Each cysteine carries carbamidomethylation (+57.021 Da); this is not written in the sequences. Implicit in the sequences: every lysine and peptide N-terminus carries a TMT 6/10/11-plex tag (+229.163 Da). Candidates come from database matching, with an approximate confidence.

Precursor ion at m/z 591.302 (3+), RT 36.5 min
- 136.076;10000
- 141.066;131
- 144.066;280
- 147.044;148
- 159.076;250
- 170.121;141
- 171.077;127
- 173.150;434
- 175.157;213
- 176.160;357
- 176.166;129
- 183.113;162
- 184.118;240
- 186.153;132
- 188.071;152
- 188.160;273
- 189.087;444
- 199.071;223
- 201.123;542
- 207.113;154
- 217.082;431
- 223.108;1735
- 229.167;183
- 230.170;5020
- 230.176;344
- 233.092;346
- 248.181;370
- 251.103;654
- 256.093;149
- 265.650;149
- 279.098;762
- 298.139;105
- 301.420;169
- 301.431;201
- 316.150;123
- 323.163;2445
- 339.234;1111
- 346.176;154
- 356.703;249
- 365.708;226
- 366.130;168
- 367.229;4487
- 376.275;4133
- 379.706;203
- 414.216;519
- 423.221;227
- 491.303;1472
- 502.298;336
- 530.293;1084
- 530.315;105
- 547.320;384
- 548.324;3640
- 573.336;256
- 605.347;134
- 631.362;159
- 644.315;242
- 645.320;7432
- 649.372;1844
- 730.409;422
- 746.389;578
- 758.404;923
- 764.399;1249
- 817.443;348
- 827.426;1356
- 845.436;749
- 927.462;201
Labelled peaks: 136.076 -> imm Y, 141.066 -> int. TG-H2O, 159.076 -> int. TG, 183.113 -> int. LS-H2O, 184.118 -> b1^2, 189.087 -> int. DT-CO, 199.071 -> int. DT-H2O, 201.123 -> int. LS, 217.082 -> int. DT, 223.108 -> int. SY-CO, 230.170 -> intact tag, 233.092 -> int. SY-H2O, 251.103 -> int. SY, 265.650 -> b2^2, 279.098 -> int. YD, 298.139 -> int. DLS-H2O, 316.150 -> int. DLS, 323.163 -> b3^2, 339.234 -> a1, 366.130 -> int. SYD, 367.229 -> b1, 376.275 -> y1, 379.706 -> b4^2, 414.216 -> b5-H2O^2, 423.221 -> b5^2, 491.303 -> y2, 502.298 -> a2, 530.293 -> b2, 530.315 -> y3-H2O, 548.324 -> y3, 631.362 -> y4-H2O, 645.320 -> b3, 649.372 -> y4, 730.409 -> a4, 746.389 -> y5-H2O, 758.404 -> b4, 764.399 -> y5, 817.443 -> a5, 827.426 -> b5-H2O, 845.436 -> b5, 927.462 -> y6
Matches:
  HYDLSYDTGDK	0.99
Formula: C73[13C]8H120N16[15N]2O26 | Intensity explained: 91% | Protein: Glutamate decarboxylase 2 (Gad2, P48320) | Protein positions: 432-442

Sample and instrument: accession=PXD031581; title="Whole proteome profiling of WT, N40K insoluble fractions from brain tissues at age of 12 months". Sample origin: Mus musculus. The sample: run type: fraction series; material: hippocampus; time: 12 months of age; extract: RIPA-insoluble fraction (8 M urea, 2% SDS); tmt mix: wild type and N40K transgenic; fraction: 34. The proteins underwent trypsin digestion. For these measurements the instrument was Q Exactive HF and fragmentation was done by HCD.